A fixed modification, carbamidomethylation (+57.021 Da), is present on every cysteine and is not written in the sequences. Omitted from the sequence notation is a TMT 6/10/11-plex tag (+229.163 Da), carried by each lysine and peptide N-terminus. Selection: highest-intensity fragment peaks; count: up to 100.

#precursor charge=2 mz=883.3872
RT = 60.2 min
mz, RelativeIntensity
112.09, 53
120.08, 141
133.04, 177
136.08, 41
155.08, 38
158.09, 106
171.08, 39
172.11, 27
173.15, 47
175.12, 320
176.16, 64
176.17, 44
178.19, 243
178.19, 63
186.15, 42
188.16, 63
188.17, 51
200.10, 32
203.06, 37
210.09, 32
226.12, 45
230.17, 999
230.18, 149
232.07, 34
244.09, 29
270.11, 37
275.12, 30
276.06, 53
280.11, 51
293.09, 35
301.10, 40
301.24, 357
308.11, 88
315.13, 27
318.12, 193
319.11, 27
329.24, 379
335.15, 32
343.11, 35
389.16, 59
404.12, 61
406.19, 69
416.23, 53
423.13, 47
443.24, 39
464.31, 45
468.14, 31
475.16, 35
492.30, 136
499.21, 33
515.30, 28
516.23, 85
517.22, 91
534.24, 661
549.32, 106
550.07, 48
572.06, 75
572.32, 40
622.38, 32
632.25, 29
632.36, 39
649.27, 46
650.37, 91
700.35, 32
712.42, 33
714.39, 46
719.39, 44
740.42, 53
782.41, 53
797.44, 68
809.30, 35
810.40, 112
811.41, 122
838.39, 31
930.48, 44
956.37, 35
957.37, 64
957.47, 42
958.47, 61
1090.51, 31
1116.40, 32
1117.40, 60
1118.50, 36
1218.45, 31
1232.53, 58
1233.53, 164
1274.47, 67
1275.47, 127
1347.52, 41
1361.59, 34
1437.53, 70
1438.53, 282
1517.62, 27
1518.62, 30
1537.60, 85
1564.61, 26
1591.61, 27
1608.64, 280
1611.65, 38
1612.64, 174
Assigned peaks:
whole tag 230.17
y4 534.24
b1 329.24
a1 301.24
y1 175.12
y2-NH3 318.12
imm. C(cam) 133.04
imm. F 120.08
b2 492.30
b5 810.40
b3 549.32
y1-NH3 158.09
y4-NH3 517.22
b4 650.37
y4-H2O 516.23
y11 1437.53
y3 406.19
y10 1274.47
int(CDQ) 404.12
y3-NH3 389.16
b8 1232.53
imm. R-NH3 112.09
a5 782.41
int(FCD) 423.13
y5 649.27
a2 464.31
b6 957.47
imm. Y 136.08
int(GTC-H2O) 301.10
b4-H2O 632.36
int(CDQA) 475.16
y6 809.30
y7 956.37
y8 1116.40
y2 335.15
a4 622.38
int(CFC) 468.14
y5-NH3 632.25
int(DQA) 315.13
int(GTC) 319.11
Peptide candidates: {"VYGTCFCDQACR": 0.99}
Theoretical neutral mass: 1764.7585 Da; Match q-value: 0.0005; Protein: Somatomedin-B and thrombospondin type-1 domain-containing protein (SBSPON, Q8IVN8); Protein positions: 46-57

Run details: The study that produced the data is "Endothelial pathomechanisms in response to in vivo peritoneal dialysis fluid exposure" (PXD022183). Organism of origin: Homo sapiens. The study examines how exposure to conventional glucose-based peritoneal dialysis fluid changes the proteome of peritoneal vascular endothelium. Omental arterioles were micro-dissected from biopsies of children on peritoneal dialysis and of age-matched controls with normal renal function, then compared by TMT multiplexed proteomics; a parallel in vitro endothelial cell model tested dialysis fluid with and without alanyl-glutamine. Protein digestion was performed with trypsin. Precursors were fragmented using HCD; instrument: Q Exactive.